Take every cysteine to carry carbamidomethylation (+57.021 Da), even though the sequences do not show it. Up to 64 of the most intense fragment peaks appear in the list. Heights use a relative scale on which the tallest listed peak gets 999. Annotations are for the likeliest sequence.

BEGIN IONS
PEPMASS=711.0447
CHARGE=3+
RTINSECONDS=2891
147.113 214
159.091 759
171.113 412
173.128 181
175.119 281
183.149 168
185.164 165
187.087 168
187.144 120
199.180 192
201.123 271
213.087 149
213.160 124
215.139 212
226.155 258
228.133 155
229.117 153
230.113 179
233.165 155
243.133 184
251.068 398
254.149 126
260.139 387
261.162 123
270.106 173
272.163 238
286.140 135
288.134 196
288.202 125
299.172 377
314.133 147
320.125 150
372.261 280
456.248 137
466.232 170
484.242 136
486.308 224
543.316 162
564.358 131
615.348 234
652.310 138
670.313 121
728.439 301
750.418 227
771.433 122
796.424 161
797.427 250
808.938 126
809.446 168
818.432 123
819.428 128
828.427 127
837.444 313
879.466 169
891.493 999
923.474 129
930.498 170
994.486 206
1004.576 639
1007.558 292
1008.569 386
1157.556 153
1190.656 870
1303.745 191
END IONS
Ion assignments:
147.11  y1 +K
372.26  y3 +PK
486.31  y4 +N
615.35  y5 +E
728.44  y6 +L
891.49  y7 +Y
1004.58  y8 +I
1190.66  y9 +W
1303.75  y10 +L
808.94  y13(2+) +PDT
837.44  y14(2+) +G
930.50  y15(2+) +W
171.11  b2 +GI
272.16  b3 +T
299.17  y5-H2O(2+)
254.15  b3-H2O
923.47  b9-H2O
187.14  IT-CO internal
213.09  PD internal
215.14  IT internal
226.16  PK internal
243.13  LE internal
260.14  TW-CO internal
270.11  GPD internal
288.13  TW internal
314.13  PDT internal
159.09  immonium W
809.45  y13(2+) isotope
Assignment: GITWGPDTLWIYLENPKK
Probability correct: 0.99
Modified residues: none
Backbone bonds with an ion: 13 of 17
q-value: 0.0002
Stretches of unproven order: G1-I2, P6-T8, P16-K17

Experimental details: Taxon: Pocillopora acuta. Pools of 10 larvae extracted with TFA and neutralised with Tris, reduced (TCEP), alkylated (chloroacetamide), trypsin-digested and C18-desalted. NanoLC on CSH C18 with a 45 min gradient, Q Exactive HF, positive ESI, Top20 DDA. Digestion: trypsin. Mass spectrometer: Q Exactive HF. Fragmentation method: HCD.